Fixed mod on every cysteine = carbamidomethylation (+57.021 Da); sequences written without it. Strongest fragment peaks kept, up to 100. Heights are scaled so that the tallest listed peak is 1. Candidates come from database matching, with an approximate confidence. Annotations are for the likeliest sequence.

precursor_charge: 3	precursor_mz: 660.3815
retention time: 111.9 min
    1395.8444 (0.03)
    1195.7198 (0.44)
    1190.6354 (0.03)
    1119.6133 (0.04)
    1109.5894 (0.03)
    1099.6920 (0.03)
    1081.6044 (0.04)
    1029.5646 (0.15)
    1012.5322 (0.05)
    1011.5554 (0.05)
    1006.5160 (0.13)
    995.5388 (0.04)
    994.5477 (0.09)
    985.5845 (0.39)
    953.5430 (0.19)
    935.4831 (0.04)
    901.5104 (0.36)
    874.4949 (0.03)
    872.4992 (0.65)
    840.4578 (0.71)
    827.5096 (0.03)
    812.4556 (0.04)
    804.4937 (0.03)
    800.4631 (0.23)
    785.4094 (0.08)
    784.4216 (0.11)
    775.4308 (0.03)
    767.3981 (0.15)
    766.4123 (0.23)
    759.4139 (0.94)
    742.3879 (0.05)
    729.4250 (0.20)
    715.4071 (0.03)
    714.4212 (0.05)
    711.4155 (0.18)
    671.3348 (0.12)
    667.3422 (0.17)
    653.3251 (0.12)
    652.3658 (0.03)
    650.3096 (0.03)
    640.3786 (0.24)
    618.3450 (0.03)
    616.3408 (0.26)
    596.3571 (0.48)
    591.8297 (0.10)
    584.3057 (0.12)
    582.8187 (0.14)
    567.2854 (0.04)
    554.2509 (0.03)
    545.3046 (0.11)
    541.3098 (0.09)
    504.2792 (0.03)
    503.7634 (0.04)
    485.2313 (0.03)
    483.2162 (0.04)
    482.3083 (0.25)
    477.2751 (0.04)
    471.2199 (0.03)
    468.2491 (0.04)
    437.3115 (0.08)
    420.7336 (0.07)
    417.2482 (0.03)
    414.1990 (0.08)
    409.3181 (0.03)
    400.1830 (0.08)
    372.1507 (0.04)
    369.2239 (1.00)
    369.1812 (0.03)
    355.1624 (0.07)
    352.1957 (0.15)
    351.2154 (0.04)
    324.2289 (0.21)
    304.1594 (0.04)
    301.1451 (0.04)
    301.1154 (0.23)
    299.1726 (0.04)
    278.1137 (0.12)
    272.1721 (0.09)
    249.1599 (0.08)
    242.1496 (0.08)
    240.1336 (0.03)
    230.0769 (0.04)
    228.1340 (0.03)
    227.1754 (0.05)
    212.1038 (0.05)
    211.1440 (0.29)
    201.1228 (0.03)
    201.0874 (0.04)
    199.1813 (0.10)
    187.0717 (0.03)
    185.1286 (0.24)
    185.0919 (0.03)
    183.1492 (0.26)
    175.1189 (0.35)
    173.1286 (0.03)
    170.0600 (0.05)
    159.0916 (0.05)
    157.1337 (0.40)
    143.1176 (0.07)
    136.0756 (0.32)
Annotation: {"y1 +R": 175.1189, "y2 +P": 272.1721, "y3 +P": 369.2239, "y4 +I": 482.3083, "y5 +N": 596.3571, "y6 +Y": 759.4139, "y7 +I": 872.4992, "y8 +I": 985.5845, "y10 +PI": 1195.7198, "y12 +SI": 1395.8444, "b2 +AI": 185.1286, "b3 +N": 299.1726, "b4 +D": 414.1990, "b5 +A": 485.2313, "b6 +V": 584.3057, "b7 +S": 671.3348, "b8 +I": 784.4216, "b10 +PI": 994.5477, "y3-H2O": 351.2154, "y3-NH3": 352.1957, "y6-NH3": 742.3879, "b7-H2O": 653.3251, "b8-H2O": 766.4123, "b8-NH3": 767.3981, "a2": 157.1337, "int. SI-CO": 173.1286, "int. IP-CO": 183.1492, "int. DA": 187.0717, "int. II-CO": 199.1813, "int. SI": 201.1228, "int. IP": 211.1440, "int. II": 227.1754, "int. IN": 228.1340, "int. ND": 230.0769, "int. YN": 278.1137, "int. NDA": 301.1154, "int. IPI": 324.2289, "int. NDAV": 400.1830, "int. IPII": 437.3115, "int. IIYN": 504.2792, "int. PIIIYN": 714.4212, "imm(Y)": 136.0756}
Sequence: AINDAVSIPIIIYNIPPR (firm, 99%)
Modified residues: none | Molecular formula: C92H151N23O25 | Monoisotopic mass: 1978.1251 Da | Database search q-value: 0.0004 | Protein match: 4-hydroxy-tetrahydrodipicolinate synthase (dapA, A0A3G8M6E5) | Measured neutral mass: 1978.123 Da | Order not fixed by the main ion series: A1-I2, P9-I10
Probable second peptide in the scan: RLEAAVAELQTALAQLER/3 at m/z 661.37, with y2 304.1594, y3 417.2482, b5 541.3098, y4 545.3046, y5 616.3408, b6 640.3786, b7 711.4155, y6 729.4250, y7 800.4631, b8 840.4578, y8 901.5104, b9 953.5430, y9 1029.5646, b10 1081.6044

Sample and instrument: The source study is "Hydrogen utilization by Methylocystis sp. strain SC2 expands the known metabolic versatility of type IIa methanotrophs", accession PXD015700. Taxon: Methylocystis hydrogenophila. Sample details: strain: SC2; material: cells. enzyme=trypsin. The instrument in this experiment was Q Exactive.